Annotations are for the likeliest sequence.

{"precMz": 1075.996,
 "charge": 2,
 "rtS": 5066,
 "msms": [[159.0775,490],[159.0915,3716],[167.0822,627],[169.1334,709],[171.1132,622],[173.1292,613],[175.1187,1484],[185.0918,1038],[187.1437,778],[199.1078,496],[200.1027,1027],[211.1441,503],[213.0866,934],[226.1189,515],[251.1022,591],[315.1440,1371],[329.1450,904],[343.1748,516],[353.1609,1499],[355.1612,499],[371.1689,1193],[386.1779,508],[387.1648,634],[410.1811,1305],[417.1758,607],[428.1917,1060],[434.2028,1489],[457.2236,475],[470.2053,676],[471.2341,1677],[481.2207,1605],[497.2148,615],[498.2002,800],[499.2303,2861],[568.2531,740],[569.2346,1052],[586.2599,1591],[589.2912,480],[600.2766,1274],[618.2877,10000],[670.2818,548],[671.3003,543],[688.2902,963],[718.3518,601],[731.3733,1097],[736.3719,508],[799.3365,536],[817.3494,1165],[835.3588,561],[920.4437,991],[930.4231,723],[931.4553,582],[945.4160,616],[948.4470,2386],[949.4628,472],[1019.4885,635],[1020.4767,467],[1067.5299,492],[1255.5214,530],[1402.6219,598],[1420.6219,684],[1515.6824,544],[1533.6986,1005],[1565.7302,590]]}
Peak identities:
  434.2028 y4
  618.2877 y6
  731.3733 y7
  1565.7302 y15
  200.1027 b2
  329.1450 b3
  586.2599 b5
  945.4160 b8
  1420.6219 b13
  1533.6986 b14
  600.2766 y6-18
  497.2148 b4-18
  498.2002 b4-17
  568.2531 b5-18
  569.2346 b5-17
  1515.6824 b14-18
  167.0822 int. PS-18
  185.0918 int. PS
  211.1441 int. IP
  213.0866 int. PD
  315.1440 int. WGA
  353.1609 int. PSW-18
  371.1689 int. PSW
  387.1648 int. AEW
  417.1758 int. PDFG
  428.1917 int. PSWG
  470.2053 int. WAPD
  499.2303 int. PSWGA
  159.0915 Imm-W
Possible sequences:
1. QAEWAPDFGPSSFIPSWGAT: fairly high, 90%
Modified residues: none
Elemental formula: C101H135N23O30
Explained intensity: 60%
Protein's organism: Bos taurus
Measured neutral mass: 2149.977 Da
Peptide ends: one end was not made by the enzyme

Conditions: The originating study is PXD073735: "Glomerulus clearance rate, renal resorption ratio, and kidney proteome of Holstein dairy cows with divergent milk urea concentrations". Species sampled: Bos taurus. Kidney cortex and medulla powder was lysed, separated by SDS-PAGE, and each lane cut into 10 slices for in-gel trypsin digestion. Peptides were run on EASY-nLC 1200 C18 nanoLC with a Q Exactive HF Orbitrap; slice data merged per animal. Experimental condition: strain: German Holstein; material: kidney cortex and medulla; medium: total mixed ration, 15% crude protein. The peptides result from digestion with trypsin. Mass spectrometer: Q Exactive HF.